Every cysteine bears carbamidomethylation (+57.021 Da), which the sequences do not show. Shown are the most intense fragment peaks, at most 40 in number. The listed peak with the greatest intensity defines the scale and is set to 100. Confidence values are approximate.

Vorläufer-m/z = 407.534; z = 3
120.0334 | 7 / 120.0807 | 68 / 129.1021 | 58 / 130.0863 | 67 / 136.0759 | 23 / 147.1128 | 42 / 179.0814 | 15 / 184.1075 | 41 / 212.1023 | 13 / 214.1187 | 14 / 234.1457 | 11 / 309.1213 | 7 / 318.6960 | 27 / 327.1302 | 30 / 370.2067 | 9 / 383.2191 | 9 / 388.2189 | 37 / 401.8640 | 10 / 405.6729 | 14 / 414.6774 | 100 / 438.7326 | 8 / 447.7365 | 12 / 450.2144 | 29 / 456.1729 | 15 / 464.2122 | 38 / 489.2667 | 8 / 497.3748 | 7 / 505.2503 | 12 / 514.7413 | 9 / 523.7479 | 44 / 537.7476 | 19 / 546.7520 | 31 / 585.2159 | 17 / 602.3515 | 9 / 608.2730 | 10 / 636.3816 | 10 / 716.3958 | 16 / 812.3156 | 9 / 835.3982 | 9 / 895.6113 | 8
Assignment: QT(-h2o)DEESRVFK (more likely than not); or QTD(-h2o)EESRVFK (less likely)
Protein: Vesicle-fusing ATPase (LOC113502529, A0A7E5WHV4)
Protein positions: 719-728
Taxon: Trichoplusia ni
Peak annotations for the leading candidate:
120.0334 | 7 [?] / 120.0807 | 68 [F immonium] / 129.1021 | 58 [y1-H2O+] / 130.0863 | 67 [y1-NH3+] / 136.0759 | 23 [?] / 147.1128 | 42 [y1+] / 179.0814 | 15 [?] / 184.1075 | 41 [a2+] / 212.1023 | 13 [b2+] / 214.1187 | 14 [?] / 234.1457 | 11 [?] / 309.1213 | 7 [b3-H2O+] / 318.6960 | 27 [y5++] / 327.1302 | 30 [b3+] / 370.2067 | 9 [?] / 383.2191 | 9 [y6++] / 388.2189 | 37 [?] / 401.8640 | 10 [precursor-NH3+++] / 405.6729 | 14 [b7-H2O++] / 414.6774 | 100 [b7++] / 438.7326 | 8 [y7-H2O++] / 447.7365 | 12 [y7++] / 450.2144 | 29 [?] / 456.1729 | 15 [b4+] / 464.2122 | 38 [b8++] / 489.2667 | 8 [?] / 497.3748 | 7 [?] / 505.2503 | 12 [y8++] / 514.7413 | 9 [?] / 523.7479 | 44 [?] / 537.7476 | 19 [b9++] / 546.7520 | 31 [?] / 585.2159 | 17 [b5+] / 602.3515 | 9 [?] / 608.2730 | 10 [?] / 636.3816 | 10 [y5+] / 716.3958 | 16 [?] / 812.3156 | 9 [?] / 835.3982 | 9 [?] / 895.6113 | 8 [?]

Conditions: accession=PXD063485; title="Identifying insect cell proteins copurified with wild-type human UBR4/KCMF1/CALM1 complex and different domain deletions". Source organism: Trichoplusia ni. Sample details: strain: High Five cells; material: purified recombinant human UBR4/KCMF1/CALM1 complex with copurified insect proteins; extract: HisTrap affinity and size-exclusion purification. Proteins were cut into peptides with trypsin. These are HCD spectra acquired on Orbitrap Exploris 480.